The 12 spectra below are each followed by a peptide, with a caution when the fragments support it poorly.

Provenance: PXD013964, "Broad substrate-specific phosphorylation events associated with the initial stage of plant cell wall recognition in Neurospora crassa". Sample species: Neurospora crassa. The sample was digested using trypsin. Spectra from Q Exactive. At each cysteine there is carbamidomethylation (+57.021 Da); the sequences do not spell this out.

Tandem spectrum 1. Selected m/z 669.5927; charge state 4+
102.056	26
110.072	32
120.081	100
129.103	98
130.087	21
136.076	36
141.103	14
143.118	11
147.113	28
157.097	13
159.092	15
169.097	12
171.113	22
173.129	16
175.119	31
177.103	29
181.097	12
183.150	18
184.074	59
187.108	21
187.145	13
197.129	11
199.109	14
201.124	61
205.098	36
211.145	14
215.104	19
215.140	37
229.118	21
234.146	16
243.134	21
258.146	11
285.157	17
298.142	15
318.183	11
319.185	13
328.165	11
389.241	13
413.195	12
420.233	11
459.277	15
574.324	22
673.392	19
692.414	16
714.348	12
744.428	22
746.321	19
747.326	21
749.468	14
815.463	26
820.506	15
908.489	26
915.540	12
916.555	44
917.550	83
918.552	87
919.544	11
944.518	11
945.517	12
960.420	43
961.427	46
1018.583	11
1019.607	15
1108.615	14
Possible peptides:
* GVIEPTFVDSPLYKDQGIDFFASK selected as M+2 [60%]
What each peak is: 102.06 -> immonium E, 120.08 -> immonium F, 129.10 -> a2, 130.09 -> y1-NH3, 136.08 -> immonium Y, 147.11 -> y1, 157.10 -> b2, 234.15 -> y2, 714.35 -> y6

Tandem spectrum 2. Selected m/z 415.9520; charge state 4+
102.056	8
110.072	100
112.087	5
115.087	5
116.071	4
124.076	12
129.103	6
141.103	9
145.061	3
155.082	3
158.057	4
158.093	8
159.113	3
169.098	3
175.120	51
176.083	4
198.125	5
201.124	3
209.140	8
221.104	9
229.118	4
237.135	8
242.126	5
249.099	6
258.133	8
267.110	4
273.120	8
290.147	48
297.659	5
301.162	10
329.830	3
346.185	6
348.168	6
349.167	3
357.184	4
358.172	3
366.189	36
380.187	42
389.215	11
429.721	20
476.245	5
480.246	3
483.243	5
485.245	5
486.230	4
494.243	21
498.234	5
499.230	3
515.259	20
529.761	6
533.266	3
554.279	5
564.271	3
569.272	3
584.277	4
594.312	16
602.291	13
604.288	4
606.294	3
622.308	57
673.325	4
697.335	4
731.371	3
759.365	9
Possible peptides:
* EHPRDEAQAAAHNGR selected as M+2 [40%]
What each peak is: 102.06 -> a1, 110.07 -> immonium H, 112.09 -> immonium R-NH3, 158.09 -> y1-NH3, 175.12 -> y1, 242.13 -> y4++, 249.10 -> b2-H2O, 267.11 -> b2, 346.19 -> y3, 483.24 -> y4, 498.23 -> internal PRDE, 554.28 -> y5, 569.27 -> internal PRDEA

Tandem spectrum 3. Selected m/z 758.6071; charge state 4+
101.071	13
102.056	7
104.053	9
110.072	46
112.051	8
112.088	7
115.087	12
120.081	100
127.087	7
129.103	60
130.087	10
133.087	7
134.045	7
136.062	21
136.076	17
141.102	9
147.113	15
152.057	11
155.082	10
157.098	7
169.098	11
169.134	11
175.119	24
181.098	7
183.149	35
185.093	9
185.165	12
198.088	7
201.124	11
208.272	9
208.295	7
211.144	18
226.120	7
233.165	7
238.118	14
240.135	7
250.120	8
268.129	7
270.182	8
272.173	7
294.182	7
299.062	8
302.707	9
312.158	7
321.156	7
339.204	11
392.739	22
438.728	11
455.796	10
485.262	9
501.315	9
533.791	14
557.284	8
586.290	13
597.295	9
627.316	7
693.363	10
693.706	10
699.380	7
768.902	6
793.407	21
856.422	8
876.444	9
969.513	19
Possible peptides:
* KLGHSEFGLPIQSAAPST(ph)PGT(ph)PVDSTFK selected as M+2 [55%]
* KLGHSEFGLPIQSAAPS(ph)TPGT(ph)PVDSTFK selected as M+2 [25%]
Positional isomers that this scan does not fully resolve.
What each peak is (top candidate): 101.07 -> immonium Q, 102.06 -> immonium E, 110.07 -> immonium H, 120.08 -> immonium F, 129.10 -> y1-H2O, 130.09 -> y1-NH3, 141.10 -> b3-H2O++, 147.11 -> y1, 240.14 -> internal AAP, 294.18 -> y2, 312.16 -> internal PVD, 339.20 -> internal PIQ, 438.73 -> y8-H3PO4++, 485.26 -> b9++, 533.79 -> b10++, 597.30 -> y5, 768.90 -> b15++, 793.41 -> y7, 856.42 -> b8, 876.44 -> y8-H3PO4, 969.51 -> b9

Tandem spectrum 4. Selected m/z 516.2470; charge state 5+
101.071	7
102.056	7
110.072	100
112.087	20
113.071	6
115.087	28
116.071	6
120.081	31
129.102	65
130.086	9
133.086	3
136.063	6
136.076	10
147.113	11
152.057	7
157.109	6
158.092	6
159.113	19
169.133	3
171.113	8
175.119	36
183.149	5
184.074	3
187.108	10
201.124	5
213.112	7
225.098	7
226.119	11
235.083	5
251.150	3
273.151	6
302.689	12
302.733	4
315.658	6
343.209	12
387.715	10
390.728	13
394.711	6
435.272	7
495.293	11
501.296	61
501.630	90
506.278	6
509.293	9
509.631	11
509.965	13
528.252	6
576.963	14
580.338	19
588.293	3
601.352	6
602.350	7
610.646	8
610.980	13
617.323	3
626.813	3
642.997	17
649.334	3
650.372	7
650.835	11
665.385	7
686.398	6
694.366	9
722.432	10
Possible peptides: no peptide assigned

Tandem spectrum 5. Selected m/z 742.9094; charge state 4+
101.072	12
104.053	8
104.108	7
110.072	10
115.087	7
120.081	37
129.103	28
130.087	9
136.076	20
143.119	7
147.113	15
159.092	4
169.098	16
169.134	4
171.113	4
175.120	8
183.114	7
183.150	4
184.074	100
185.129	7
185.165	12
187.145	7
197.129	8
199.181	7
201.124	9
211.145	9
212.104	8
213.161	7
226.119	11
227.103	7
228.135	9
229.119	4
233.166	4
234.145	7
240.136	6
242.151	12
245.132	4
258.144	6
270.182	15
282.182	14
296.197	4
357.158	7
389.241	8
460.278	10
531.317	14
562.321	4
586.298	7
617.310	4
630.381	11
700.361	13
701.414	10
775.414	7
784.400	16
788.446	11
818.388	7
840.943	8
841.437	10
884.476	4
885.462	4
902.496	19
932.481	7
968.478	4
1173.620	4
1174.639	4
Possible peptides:
* LPQMFSNIKNPEPALLSALNSAVAALEK selected as M+2 [99%]
PTMs: none | Monoisotopic mass: 2965.5947 Da | Order not fixed by the main ion series: L1-P2, Q3-F5, S6-N7, I8-N10, P11-E12, P13-A14, L16-L19, L26-E27
What each peak is: 101.07 -> immonium Q, 104.05 -> immonium M, 120.08 -> immonium F, 129.10 -> y1-H2O, 130.09 -> y1-NH3, 147.11 -> y1, 183.15 -> a2, 211.15 -> b2, 242.15 -> internal AVA, 258.14 -> y2-H2O, 282.18 -> internal PAL, 357.16 -> internal PQM, 389.24 -> y3, 460.28 -> y4, 531.32 -> y5, 617.31 -> b5, 630.38 -> y6, 700.36 -> b12++, 701.41 -> y7, 784.40 -> b14++, 788.45 -> y8, 818.39 -> b7, 840.94 -> b15++, 841.44 -> b15++ M+1, 884.48 -> y9-H2O, 885.46 -> y9-NH3, 902.50 -> y9, 932.48 -> b17-NH3++, 1173.62 -> b10

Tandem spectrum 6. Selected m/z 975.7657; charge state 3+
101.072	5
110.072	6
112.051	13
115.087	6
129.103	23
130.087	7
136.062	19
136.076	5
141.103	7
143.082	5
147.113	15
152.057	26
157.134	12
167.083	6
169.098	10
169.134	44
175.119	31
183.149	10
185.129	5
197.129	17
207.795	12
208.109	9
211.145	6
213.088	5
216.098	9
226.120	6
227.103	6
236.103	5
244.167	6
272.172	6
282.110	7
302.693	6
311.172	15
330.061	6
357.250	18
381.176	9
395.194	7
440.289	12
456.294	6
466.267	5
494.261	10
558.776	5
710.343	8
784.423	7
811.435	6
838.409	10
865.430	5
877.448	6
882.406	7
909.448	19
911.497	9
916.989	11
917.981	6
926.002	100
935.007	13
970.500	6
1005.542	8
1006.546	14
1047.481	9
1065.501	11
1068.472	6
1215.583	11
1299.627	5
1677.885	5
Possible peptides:
* ALGTTHEQASS(ph)PAPVNNTWNTET(ph)PIK selected as M+1 [70%]
* ALGTTHEQAS(ph)SPAPVNNTWNTET(ph)PIK selected as M+1 [15%]
Positional isomers that this scan does not fully resolve.
What each peak is (top candidate): 101.07 -> immonium Q, 110.07 -> immonium H, 129.10 -> y1-H2O, 130.09 -> y1-NH3, 147.11 -> y1, 157.13 -> a2, 185.13 -> b2, 311.17 -> internal PVN, 357.25 -> y3, 440.29 -> y4-H3PO4, 710.34 -> b7, 784.42 -> y7-H3PO4, 838.41 -> b8, 882.41 -> y7, 909.45 -> b9, 970.50 -> y8-H3PO4, 1065.50 -> b11-H3PO4, 1068.47 -> y8, 1299.63 -> y11-H3PO4

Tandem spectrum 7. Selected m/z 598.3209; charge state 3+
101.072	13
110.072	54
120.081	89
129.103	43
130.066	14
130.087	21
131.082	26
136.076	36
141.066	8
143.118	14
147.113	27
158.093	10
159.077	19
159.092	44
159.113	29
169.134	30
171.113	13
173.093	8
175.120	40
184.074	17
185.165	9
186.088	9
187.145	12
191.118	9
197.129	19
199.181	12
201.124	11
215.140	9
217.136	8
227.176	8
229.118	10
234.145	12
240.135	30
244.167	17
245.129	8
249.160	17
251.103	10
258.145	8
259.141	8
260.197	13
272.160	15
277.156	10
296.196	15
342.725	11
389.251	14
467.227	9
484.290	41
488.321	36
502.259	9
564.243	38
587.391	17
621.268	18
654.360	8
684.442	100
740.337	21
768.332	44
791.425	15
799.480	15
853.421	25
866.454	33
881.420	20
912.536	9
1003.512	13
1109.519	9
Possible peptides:
* RYEN(deam)GFILDPVVITR [90%]
PTMs: deamidation on N4 | Monoisotopic mass: 1791.9519 Da | Precursor mass error: -6.2 ppm | Order not fixed by the main ion series: R1-N4, I13-T14
What each peak is: 120.08 -> immonium F, 136.08 -> immonium Y, 158.09 -> y1-NH3, 175.12 -> y1, 259.14 -> y2-NH3, 296.20 -> internal PVV, 342.73 -> y6++, 389.25 -> y3, 488.32 -> y4, 564.24 -> b4, 587.39 -> y5, 621.27 -> b5, 684.44 -> y6, 740.34 -> a6, 768.33 -> b6, 799.48 -> y7, 853.42 -> a7, 881.42 -> b7, 1109.52 -> b9

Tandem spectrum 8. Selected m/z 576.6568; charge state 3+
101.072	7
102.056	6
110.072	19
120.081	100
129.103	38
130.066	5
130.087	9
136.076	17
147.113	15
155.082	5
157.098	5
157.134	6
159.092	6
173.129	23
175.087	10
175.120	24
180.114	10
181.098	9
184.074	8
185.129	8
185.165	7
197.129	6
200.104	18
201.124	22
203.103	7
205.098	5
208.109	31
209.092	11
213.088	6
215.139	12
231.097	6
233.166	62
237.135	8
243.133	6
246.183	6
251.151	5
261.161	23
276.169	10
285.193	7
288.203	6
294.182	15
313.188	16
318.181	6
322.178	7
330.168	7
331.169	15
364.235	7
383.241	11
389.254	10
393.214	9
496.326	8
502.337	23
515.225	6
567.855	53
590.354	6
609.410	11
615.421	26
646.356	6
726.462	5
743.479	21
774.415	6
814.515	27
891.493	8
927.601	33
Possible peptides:
* LFGVTENGNSVLLHVK selected as M+1 [80%]
* LFGVTEN(deam)GNSVLLHVK [5%]
Either deamidation, or the instrument picked a heavier isotope.
What each peak is (top candidate): 102.06 -> immonium E, 110.07 -> immonium H, 120.08 -> immonium F, 129.10 -> y1-H2O, 130.09 -> y1-NH3, 147.11 -> y1, 233.17 -> a2, 246.18 -> y2, 261.16 -> b2, 318.18 -> b3, 330.17 -> internal VTE, 364.24 -> internal LLH, 383.24 -> y3, 389.25 -> y7-H2O++, 496.33 -> y4, 609.41 -> y5

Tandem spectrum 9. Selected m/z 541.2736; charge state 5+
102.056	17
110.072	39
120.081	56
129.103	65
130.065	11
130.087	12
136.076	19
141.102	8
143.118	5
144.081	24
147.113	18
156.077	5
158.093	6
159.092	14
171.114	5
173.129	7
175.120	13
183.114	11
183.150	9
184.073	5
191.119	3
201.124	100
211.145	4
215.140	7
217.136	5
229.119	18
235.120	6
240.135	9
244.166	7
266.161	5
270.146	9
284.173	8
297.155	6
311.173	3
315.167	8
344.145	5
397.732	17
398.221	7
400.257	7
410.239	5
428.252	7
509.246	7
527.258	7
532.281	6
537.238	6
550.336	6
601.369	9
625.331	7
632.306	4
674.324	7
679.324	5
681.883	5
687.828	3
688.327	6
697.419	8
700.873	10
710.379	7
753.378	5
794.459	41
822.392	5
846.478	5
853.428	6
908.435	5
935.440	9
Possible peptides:
* DIDNKKPIN(deam)ASLEAEKNFFENHK [45%]
* DIDN(deam)KKPINASLEAEKNFFENHK [30%]
* DIDNKKPINASLEAEKNFFENHK selected as M+1 [10%]
Either deamidation, or the instrument picked a heavier isotope.
What each peak is (top candidate): 102.06 -> immonium E, 110.07 -> immonium H, 120.08 -> immonium F, 129.10 -> y1-H2O, 130.09 -> y1-NH3, 147.11 -> y1, 183.15 -> internal PI-CO, 201.12 -> a2, 211.15 -> internal PI, 229.12 -> b2, 266.16 -> y2-H2O, 284.17 -> y2, 344.15 -> b3, 398.22 -> y3, 509.25 -> y4-H2O, 527.26 -> y4, 632.31 -> y10++, 674.32 -> y5, 687.83 -> y11-H2O++, 688.33 -> y11-NH3++, 753.38 -> y12++, 935.44 -> y7

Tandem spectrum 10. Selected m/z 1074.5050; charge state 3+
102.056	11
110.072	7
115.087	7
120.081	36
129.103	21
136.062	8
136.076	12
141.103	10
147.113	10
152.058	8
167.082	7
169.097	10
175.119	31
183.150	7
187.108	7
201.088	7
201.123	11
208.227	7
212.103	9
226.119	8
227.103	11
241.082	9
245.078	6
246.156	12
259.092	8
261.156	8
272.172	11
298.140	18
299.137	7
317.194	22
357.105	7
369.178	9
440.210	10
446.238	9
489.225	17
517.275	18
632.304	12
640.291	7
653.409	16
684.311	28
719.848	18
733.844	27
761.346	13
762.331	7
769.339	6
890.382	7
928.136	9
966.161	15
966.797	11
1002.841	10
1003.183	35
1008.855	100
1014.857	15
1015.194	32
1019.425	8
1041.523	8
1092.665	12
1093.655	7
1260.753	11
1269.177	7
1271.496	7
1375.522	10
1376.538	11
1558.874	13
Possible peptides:
* NSMRPATES(ph)REGS(ph)VPNSPAPSAALPVGRPK selected as M+1 [20%]
* NSMRPAT(ph)ESREGS(ph)VPNSPAPSAALPVGRPK selected as M+1 [20%]
* NSMRPAT(ph)ES(ph)REGSVPNSPAPSAALPVGRPK selected as M+1 [15%]
Positional isomers that this scan does not fully resolve.
What each peak is (top candidate): 102.06 -> immonium E, 129.10 -> y1-H2O, 147.11 -> y1, 489.23 -> b4, 640.29 -> b6-NH3, 653.41 -> y6, 1041.52 -> p-H3PO4+++, 1092.67 -> y11, 1260.75 -> y13, 1558.87 -> y16

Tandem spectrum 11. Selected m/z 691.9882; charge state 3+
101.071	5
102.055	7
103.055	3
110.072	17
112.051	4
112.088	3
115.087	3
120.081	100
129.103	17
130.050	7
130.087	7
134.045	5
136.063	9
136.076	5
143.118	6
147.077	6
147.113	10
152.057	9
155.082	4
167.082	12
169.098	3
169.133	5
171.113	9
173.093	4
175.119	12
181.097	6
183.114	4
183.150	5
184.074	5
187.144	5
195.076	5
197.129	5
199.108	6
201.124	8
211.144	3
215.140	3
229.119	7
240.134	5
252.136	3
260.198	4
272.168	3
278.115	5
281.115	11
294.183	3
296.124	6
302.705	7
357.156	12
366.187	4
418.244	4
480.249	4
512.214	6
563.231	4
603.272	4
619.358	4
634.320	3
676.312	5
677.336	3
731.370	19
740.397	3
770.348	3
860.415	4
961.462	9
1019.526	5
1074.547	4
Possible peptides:
* QGS(ph)FDTLGILTEPTDRDK selected as M+1 [55%]
* QGSFDT(ph)LGILTEPTDRDK selected as M+1 [30%]
Positional isomers that this scan does not fully resolve.
What each peak is (top candidate): 101.07 -> a1, 102.06 -> immonium E, 112.09 -> immonium R-NH3, 120.08 -> immonium F, 129.10 -> y1-H2O, 130.09 -> y1-NH3, 147.11 -> y1, 366.19 -> y6++, 418.24 -> y3, 634.32 -> y5, 731.37 -> y6, 860.42 -> y7, 961.46 -> y8, 1074.55 -> y9

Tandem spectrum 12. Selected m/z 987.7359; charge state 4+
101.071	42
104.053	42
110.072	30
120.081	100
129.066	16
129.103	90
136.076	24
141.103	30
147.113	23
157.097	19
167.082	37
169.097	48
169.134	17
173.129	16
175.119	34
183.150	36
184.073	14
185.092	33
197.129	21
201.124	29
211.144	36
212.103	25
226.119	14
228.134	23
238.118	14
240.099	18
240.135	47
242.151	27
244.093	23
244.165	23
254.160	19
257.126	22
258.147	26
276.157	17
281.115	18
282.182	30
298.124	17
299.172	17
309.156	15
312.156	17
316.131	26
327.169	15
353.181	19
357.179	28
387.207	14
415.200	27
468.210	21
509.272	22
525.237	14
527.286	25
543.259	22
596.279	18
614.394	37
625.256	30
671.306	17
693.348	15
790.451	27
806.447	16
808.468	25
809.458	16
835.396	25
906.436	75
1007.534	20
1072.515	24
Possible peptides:
* KSS(ph)LEPLAPSMVQQLQDLQGLSLSSTSSATS(ph)PLKEK selected as M+2 [15%]
* KSS(ph)LEPLAPS(ph)MVQQLQDLQGLSLSSTSSATSPLKEK selected as M+2 [10%]
* KS(ph)SLEPLAPSMVQQLQDLQGLSLSSTSSATS(ph)PLKEK selected as M+2 [5%]
Positional isomers that this scan does not fully resolve.
What each peak is (top candidate): 101.07 -> immonium Q, 104.05 -> immonium M, 129.10 -> y1-H2O, 147.11 -> y1, 240.10 -> b4-NH3++, 258.15 -> y2-H2O, 276.16 -> y2, 282.18 -> internal PLA, 298.12 -> internal PSM-H2O, 299.17 -> internal LQG, 316.13 -> internal PSM, 357.18 -> internal LQD, 415.20 -> internal PSMV, 527.29 -> b5-H3PO4, 543.26 -> internal PSMVQ, 614.39 -> y5, 625.26 -> b5, 808.47 -> b8-H3PO4, 835.40 -> b7, 906.44 -> b8, 1072.52 -> b10-H2O